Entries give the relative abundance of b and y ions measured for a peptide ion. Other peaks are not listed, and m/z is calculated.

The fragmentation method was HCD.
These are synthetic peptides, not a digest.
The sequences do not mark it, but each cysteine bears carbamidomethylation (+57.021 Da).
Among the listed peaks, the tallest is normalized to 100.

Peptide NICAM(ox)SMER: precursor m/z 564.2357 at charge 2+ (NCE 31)
175.119 = 100 "y1"
228.134 = 55 "b2"
304.162 = 16 "y2"
335.138 = 5 "y5^2+"
435.202 = 10 "y3"
459.202 = 4 "b4"
522.234 = 51 "y4"
669.269 = 22 "y5"
740.307 = 37 "y6"

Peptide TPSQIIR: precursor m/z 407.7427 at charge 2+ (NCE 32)
175.119 = 14 "y1"
199.108 = 17 "b2"
265.176 = 1 "y4^2+"
286.140 = 3 "b3"
288.203 = 9 "y2"
308.692 = 2 "y5^2+"
357.219 = 80 "y6^2+"
401.287 = 17 "y3"
414.198 = 1 "b4"
527.282 = 1 "b5"
529.346 = 19 "y4"
616.378 = 100 "y5"
640.366 = 1 "b6"
713.430 = 15 "y6"

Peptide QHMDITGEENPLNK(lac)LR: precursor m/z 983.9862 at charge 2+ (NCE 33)
175.119 = 37 "y1"
288.203 = 13 "y2"
488.319 = 13 "y3"
578.240 = 6 "b10^2+"
602.362 = 18 "y4"
715.446 = 4 "y5"
812.499 = 60 "y6"
926.542 = 43 "y7"
1055.584 = 30 "y8"
1184.627 = 15 "y9"
1241.648 = 72 "y10"
1342.696 = 100 "y11"
1365.610 = 4 "b12"
1455.780 = 15 "y12"
1570.807 = 20 "y13"

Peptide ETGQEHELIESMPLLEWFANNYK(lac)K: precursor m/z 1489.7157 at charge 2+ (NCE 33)
147.113 = 35 "y1"
347.229 = 67 "y2"
510.292 = 37 "y3"
682.279 = 37 "b6"
738.378 = 24 "y5"
809.415 = 47 "y6"
811.322 = 95 "b7"
924.406 = 100 "b8"
956.484 = 27 "y7"
1037.490 = 45 "b9"
1142.563 = 38 "y8"
1166.532 = 43 "b10"

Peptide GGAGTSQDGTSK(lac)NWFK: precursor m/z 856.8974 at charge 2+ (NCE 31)
115.050 = 2 "b2"
147.113 = 62 "y1"
186.087 = 44 "b3"
243.109 = 26 "b4"
294.181 = 60 "y2"
344.156 = 37 "b5"
431.188 = 1 "b6"
480.261 = 64 "y3"
594.303 = 47 "y4"
617.271 = 2 "b13^2+"
674.274 = 4 "b8"
685.323 = 15 "y11^2+"
794.420 = 36 "y5"
828.387 = 10 "y15^2+"
881.452 = 42 "y6"
982.499 = 10 "y7"
1039.521 = 100 "y8"
1154.548 = 57 "y9"
1282.606 = 25 "y10"
1369.638 = 36 "y11"
1419.614 = 2 "b14"
1566.682 = 3 "b15"

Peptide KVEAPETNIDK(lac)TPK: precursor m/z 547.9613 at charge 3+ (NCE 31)
147.113 = 11 "y1"
173.110 = 1 "y3^2+"
228.171 = 1 "b2"
244.166 = 12 "y2"
273.168 = 3 "y4^2+"
327.676 = 2 "b6^2+"
330.682 = 1 "y5^2+"
345.213 = 2 "y3"
357.213 = 2 "b3"
378.200 = 1 "b7^2+"
428.250 = 6 "b4"
444.245 = 1 "y7^2+"
491.764 = 3 "b9^2+"
525.303 = 3 "b5"
545.329 = 4 "y4"
549.277 = 100 "b10^2+"
654.346 = 3 "b6"
660.356 = 10 "y5"
755.393 = 1 "b7"
773.440 = 2 "y6"
869.436 = 4 "b8"
887.483 = 2 "y7"
988.531 = 1 "y8"
1097.547 = 1 "b10"

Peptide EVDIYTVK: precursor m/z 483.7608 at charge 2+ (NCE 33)
147.113 = 65 "y1"
229.118 = 28 "b2"
246.181 = 36 "y2"
344.145 = 4 "b3"
347.229 = 44 "y3"
510.292 = 100 "y4"
623.376 = 9 "y5"
738.403 = 70 "y6"
837.472 = 6 "y7"

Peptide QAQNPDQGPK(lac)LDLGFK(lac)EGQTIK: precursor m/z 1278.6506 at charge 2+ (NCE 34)
147.113 = 47 "y1"
328.162 = 50 "b3"
361.245 = 40 "y3"
546.325 = 67 "y5"
675.367 = 65 "y6"
875.483 = 81 "y7"
1079.573 = 100 "y9"
1192.657 = 53 "y10"
1307.684 = 83 "y11"

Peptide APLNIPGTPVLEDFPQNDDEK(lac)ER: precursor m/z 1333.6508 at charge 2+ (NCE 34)
169.097 = 27 "b2"
175.119 = 33 "y1"
396.224 = 100 "b4"
509.308 = 59 "b5"
633.320 = 25 "y4"
748.347 = 14 "y5"
764.430 = 17 "b8"
1202.528 = 56 "y9"
1349.597 = 61 "y10"
1464.624 = 25 "y11"
1593.666 = 21 "y12"
1902.872 = 41 "y15"

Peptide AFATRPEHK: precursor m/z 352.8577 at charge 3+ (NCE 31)
147.113 = 24 "y1"
219.113 = 17 "b2"
255.637 = 1 "y4^2+"
274.153 = 1 "b5^2+"
284.172 = 12 "y2"
290.150 = 1 "b3"
333.688 = 1 "y5^2+"
384.212 = 11 "y6^2+"
413.214 = 1 "y3"
419.730 = 100 "y7^2+"
455.730 = 1 "b8^2+"
493.264 = 27 "y8^2+"
510.267 = 4 "y4"
547.299 = 1 "b5"
644.352 = 1 "b6"
666.368 = 1 "y5"
767.416 = 2 "y6"
773.394 = 1 "b7"
838.453 = 1 "y7"

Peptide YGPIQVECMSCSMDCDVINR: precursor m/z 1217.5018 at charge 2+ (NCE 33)
175.119 = 46 "y1"
318.145 = 41 "b3"
402.246 = 23 "y3"
501.314 = 35 "y4"
559.287 = 17 "b5"
658.356 = 18 "b6"
776.372 = 60 "y6"
891.399 = 42 "y7"
1022.439 = 15 "y8"
1109.471 = 35 "y9"
1269.502 = 21 "y10"
1356.534 = 81 "y11"
1487.575 = 31 "y12"
1647.605 = 55 "y13"
1776.648 = 100 "y14"
1875.716 = 54 "y15"